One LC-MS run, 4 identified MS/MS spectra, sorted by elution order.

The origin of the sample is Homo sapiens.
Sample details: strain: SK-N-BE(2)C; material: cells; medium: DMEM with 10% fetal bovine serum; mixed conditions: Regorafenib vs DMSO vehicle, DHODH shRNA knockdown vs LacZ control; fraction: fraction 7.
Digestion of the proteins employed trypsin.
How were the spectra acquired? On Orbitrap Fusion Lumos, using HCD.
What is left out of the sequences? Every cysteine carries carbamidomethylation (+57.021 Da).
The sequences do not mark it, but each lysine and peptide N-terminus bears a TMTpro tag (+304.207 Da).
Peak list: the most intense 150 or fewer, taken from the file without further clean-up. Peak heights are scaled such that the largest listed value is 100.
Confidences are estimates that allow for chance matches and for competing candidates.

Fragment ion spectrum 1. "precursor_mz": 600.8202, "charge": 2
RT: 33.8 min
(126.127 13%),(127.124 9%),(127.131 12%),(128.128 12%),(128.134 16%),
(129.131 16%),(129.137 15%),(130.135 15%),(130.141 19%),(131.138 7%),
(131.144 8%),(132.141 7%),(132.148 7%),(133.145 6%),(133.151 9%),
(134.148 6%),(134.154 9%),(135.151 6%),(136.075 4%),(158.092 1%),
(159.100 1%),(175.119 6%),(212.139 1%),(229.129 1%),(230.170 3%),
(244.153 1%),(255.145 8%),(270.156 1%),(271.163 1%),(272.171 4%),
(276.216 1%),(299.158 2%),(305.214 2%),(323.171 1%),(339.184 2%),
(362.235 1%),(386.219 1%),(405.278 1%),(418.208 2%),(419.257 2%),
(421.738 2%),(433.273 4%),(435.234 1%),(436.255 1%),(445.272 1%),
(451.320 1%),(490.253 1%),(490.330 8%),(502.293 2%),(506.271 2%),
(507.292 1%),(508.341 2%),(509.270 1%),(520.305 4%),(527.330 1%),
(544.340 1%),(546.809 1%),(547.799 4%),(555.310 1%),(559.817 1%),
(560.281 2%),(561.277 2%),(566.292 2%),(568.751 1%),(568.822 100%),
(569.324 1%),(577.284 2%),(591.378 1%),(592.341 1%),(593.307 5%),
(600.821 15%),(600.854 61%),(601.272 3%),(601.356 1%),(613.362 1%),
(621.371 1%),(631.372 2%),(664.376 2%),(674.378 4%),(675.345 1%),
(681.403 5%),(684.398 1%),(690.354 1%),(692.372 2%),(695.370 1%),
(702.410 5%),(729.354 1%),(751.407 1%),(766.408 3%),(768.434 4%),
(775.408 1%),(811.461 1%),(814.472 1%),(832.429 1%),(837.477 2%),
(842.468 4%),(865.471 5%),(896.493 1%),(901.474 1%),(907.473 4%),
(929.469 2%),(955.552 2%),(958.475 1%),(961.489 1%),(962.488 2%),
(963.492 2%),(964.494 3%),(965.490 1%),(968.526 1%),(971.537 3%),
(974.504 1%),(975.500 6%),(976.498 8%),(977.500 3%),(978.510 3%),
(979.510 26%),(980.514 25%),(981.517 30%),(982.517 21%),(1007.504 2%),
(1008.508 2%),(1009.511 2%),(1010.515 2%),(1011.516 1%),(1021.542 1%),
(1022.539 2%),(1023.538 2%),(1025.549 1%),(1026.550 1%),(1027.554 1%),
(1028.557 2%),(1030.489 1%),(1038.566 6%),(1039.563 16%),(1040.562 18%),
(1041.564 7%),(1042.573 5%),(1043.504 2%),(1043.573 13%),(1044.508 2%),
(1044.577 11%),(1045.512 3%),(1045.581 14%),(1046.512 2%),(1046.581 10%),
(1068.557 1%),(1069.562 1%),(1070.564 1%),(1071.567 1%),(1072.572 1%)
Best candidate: GM(ox)VSAYPR
Confidence: 90%
Calculated monoisotopic mass: 1199.6293 Da
Explained intensity: 47%
Source protein: DNA replication licensing factor MCM4 (MCM4, P33991)
Position in protein: 725-732
Observed mass: 1199.626 Da
Ion assignments: reporter (126.127), reporter (127.124), reporter (127.131), reporter (128.128), reporter (128.134), reporter (129.131), reporter (129.137), reporter (130.135), reporter (130.141), reporter (131.138), reporter (131.144), reporter (132.141), reporter (132.148), reporter (133.145), reporter (133.151), reporter (134.148), reporter (134.154), reporter (135.151), imm. Y (136.075), y1-NH3 (158.092), y1 (175.119), y2-NH3 (255.145), y2 (272.171), whole tag (305.214), b1 (362.235), y3-NH3 (418.208), y3 (435.234), b2-CH4SO (445.272), y4 (506.271), b2 (509.270), b3-CH4SO (544.340), parent-CH4SO^2+ (568.822), parent-CH4SO^2+ 13C (569.324), y5 (593.307), parent^2+ (600.821), b4-CH4SO (631.372), y6-NH3 (675.345), y6 (692.372), b4 (695.370), b5-CH4SO (702.410), b5 (766.408), y7-CH4SO (775.408), b6-CH4SO (865.471), a6 (901.474), b6 (929.469), b7-H2O (1008.508), b7-H2O 13C (1009.511), b7-H2O 13C2 (1010.515), b7-H2O 13C3 (1011.516)

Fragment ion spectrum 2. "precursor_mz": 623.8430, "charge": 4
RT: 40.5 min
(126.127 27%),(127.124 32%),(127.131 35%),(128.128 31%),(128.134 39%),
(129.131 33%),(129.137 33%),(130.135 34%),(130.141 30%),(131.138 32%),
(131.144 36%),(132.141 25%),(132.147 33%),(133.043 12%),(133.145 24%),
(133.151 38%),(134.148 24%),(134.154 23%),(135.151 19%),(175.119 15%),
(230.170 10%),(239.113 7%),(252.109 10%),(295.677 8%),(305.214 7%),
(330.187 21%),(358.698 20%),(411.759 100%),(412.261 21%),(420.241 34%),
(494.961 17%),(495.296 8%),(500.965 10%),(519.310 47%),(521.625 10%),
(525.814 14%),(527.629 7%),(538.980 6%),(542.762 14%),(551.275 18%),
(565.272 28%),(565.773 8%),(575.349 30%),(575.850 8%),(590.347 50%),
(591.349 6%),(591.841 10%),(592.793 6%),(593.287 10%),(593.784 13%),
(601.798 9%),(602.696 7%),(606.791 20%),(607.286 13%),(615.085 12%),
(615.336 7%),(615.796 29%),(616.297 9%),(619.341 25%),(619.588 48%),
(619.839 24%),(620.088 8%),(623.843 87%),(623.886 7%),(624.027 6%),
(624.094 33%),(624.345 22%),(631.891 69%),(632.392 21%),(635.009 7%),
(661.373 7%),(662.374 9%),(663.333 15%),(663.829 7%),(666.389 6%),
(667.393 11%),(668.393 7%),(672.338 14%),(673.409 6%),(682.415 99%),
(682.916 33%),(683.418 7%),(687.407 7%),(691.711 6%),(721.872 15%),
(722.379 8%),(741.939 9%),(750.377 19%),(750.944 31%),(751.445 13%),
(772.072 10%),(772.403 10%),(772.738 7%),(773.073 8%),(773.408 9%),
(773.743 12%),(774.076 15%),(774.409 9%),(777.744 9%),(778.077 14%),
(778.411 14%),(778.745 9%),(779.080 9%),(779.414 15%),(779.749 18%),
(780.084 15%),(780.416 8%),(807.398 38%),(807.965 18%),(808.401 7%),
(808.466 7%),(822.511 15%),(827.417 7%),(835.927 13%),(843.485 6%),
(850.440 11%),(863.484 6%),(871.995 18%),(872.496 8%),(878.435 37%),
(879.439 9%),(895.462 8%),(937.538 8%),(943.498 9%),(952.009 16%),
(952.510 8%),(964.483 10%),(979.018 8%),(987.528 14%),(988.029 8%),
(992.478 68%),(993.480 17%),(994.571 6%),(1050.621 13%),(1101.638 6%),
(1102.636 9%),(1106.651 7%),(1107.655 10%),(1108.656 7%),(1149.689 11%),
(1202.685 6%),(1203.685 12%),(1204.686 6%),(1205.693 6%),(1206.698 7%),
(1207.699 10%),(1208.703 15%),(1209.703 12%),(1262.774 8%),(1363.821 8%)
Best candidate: DVACGANHTLVLDSQKR
Confidence: 99%
Calculated monoisotopic mass: 2491.3462 Da
Explained intensity: 77%
Source protein: Protein RCC2 (RCC2, Q9P258)
Position in protein: 334-350
Observed mass: 2491.343 Da
Ion assignments: reporter (126.127), reporter (127.124), reporter (127.131), reporter (128.128), reporter (128.134), reporter (129.131), reporter (129.137), reporter (130.135), reporter (130.141), reporter (131.138), reporter (131.144), reporter (132.141), reporter (132.147), imm. C(cam) (133.043), reporter (133.145), reporter (133.151), reporter (134.148), reporter (134.154), reporter (135.151), y1 (175.119), internal HT (239.113), internal NH (252.109), whole tag (305.214), y4^2+ (411.759), y4^2+ 13C (412.261), b1 (420.241), y10^3+ (500.965), b2 (519.310), y6^2+ (525.814), y11^3+ (538.980), b8^2+ (565.272), b8^2+ 13C (565.773), y7^2+ (575.349), y7^2+ 13C (575.850), b3 (590.347), b3 13C (591.349), b9-H2O^2+ (606.791), b9^2+ (615.796), b9^2+ 13C (616.297), parent-H2O^4+ (619.341), parent-NH3^4+ (619.588), parent-NH3^4+ 13C (619.839), parent-NH3^4+ 13C2 (620.088), parent^4+ (623.843), parent^4+ 13C (624.094), parent^4+ 13C2 (624.345), y8^2+ (631.891), y8^2+ 13C (632.392), y14^3+ (635.009), b10-H2O^2+ (663.333), b10-H2O^2+ 13C (663.829), b10^2+ (672.338), y9-H2O^2+ (673.409), y9^2+ (682.415), y9^2+ 13C (682.916), y9^2+ 13C2 (683.418), y16^3+ (691.711), b11^2+ (721.872), a4 (722.379), y10-H2O^2+ (741.939), b4 (750.377), y10^2+ (750.944), y10^2+ 13C (751.445), b5 (807.398), y11^2+ (807.965), b5 13C (808.401), y11^2+ 13C (808.466), y4 (822.511), b13-NH3^2+ (827.417), b13^2+ (835.927), y12^2+ (843.485), a6 (850.440), y13-NH3^2+ (863.484), y13^2+ (871.995), y13^2+ 13C (872.496), b6 (878.435), b6 13C (879.439), y5 (937.538), y14-NH3^2+ (943.498), y14^2+ (952.009), y14^2+ 13C (952.510), a7 (964.483), y15-NH3^2+ (979.018), y15^2+ (987.528), y15^2+ 13C (988.029), b7 (992.478), b7 13C (993.480), y6 (1050.621), y7 (1149.689), y8 (1262.774), y9 (1363.821)

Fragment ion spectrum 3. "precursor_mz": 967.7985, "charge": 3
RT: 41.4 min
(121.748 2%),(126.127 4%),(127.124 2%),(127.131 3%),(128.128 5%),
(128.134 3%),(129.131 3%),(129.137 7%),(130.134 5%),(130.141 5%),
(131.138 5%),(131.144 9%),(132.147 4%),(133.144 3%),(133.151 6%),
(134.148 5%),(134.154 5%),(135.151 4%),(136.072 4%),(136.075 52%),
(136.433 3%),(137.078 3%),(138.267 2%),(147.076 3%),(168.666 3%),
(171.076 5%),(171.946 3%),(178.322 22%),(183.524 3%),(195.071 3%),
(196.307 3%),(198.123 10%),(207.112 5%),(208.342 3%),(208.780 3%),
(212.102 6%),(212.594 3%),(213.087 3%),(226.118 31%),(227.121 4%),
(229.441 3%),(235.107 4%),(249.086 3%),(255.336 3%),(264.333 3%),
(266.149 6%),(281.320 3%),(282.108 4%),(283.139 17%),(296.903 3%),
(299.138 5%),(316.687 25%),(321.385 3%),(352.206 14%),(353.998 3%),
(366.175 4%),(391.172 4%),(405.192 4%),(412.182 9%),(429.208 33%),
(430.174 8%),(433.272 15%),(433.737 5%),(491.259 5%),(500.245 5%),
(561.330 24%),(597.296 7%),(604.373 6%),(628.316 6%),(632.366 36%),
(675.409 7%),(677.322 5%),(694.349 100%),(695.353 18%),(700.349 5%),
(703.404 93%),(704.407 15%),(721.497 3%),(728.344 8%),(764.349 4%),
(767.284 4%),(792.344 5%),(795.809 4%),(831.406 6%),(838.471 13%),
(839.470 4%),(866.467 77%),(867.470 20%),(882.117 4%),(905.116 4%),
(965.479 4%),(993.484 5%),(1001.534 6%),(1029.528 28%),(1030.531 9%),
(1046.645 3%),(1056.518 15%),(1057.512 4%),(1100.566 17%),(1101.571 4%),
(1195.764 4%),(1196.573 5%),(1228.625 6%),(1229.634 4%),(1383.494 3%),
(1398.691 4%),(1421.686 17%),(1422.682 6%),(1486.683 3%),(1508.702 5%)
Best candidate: QQAAYYAQTSPQGM(ox)PQHPPAPQGQ
Confidence: 99%
Calculated monoisotopic mass: 2900.3836 Da
Explained intensity: 79%
Source protein: Far upstream element-binding protein 1 (FUBP1, Q96AE4)
Position in protein: 621-644
Observed mass: 2900.374 Da
Ion assignments: reporter (126.127), reporter (127.124), reporter (127.131), reporter (128.128), reporter (128.134), reporter (129.131), reporter (129.137), reporter (130.134), reporter (130.141), reporter (131.138), reporter (131.144), reporter (132.147), reporter (133.144), reporter (133.151), reporter (134.148), reporter (134.154), reporter (135.151), imm. Y (136.075), imm. Y 13C (137.078), y1 (147.076), internal PQ-CO (198.123), internal AY-CO (207.112), internal PQ (226.118), internal PQ 13C (227.121), internal AY (235.107), internal PPA (266.149), internal PQG (283.139), y4-NH3 (412.182), y4 (429.208), internal PQGM(ox) (430.174), b1 (433.272), internal PPAPQ (491.259), y5 (500.245), b2 (561.330), y6 (597.296), a3 (604.373), internal PQHPPA (628.316), b3 (632.366), a4 (675.409), y7-NH3 (677.322), y7 (694.349), y7 13C (695.353), b4 (703.404), b4 13C (704.407), y8 (831.406), a5 (838.471), a5 13C (839.470), b5 (866.467), b5 13C (867.470), a6 (1001.534), b6 (1029.528), b6 13C (1030.531), y10 (1056.518), y10 13C (1057.512), b7 (1100.566), b7 13C (1101.571), y12-CH4SO (1196.573), b8 (1228.625), b8 13C (1229.634), b10-H2O (1398.691), y14-CH4SO (1421.686), y14-CH4SO 13C (1422.682)

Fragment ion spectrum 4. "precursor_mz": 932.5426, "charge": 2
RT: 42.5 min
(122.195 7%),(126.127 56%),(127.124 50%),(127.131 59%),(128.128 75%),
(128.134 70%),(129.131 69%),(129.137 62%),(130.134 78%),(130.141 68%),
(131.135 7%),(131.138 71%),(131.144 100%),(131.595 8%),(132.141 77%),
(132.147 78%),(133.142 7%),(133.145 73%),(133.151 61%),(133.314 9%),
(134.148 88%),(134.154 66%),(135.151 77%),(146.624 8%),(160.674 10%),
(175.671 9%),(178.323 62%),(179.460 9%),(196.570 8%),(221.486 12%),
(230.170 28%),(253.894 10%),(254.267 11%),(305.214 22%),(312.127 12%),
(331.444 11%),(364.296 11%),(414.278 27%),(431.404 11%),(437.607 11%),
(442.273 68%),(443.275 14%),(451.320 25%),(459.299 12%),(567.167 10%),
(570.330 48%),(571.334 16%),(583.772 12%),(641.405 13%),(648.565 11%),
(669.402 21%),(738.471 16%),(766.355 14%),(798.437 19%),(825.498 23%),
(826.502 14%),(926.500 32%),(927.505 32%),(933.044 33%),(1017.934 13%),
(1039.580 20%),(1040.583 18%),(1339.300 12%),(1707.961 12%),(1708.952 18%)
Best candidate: HQVEQLSSSLK
Confidence: 99%
Calculated monoisotopic mass: 1863.0711 Da
Explained intensity: 81%
Source protein: Nuclear mitotic apparatus protein 1 (NUMA1, Q14980)
Position in protein: 551-561
Observed mass: 1863.071 Da
Ion assignments: reporter (126.127), reporter (127.124), reporter (127.131), reporter (128.128), reporter (128.134), reporter (129.131), reporter (129.137), reporter (130.134), reporter (130.141), reporter (131.135), reporter (131.138), reporter (131.144), reporter (132.141), reporter (132.147), reporter (133.142), reporter (133.145), reporter (133.151), reporter (134.148), reporter (134.154), reporter (135.151), whole tag (305.214), a1 (414.278), b1 (442.273), b1 13C (443.275), y1 (451.320), b2 (570.330), b2 13C (571.334), a3 (641.405), b3 (669.402), y4 (738.471), b4 (798.437), y5 (825.498), y5 13C (826.502), b5 (926.500), b5 13C (927.505), b6 (1039.580), b6 13C (1040.583)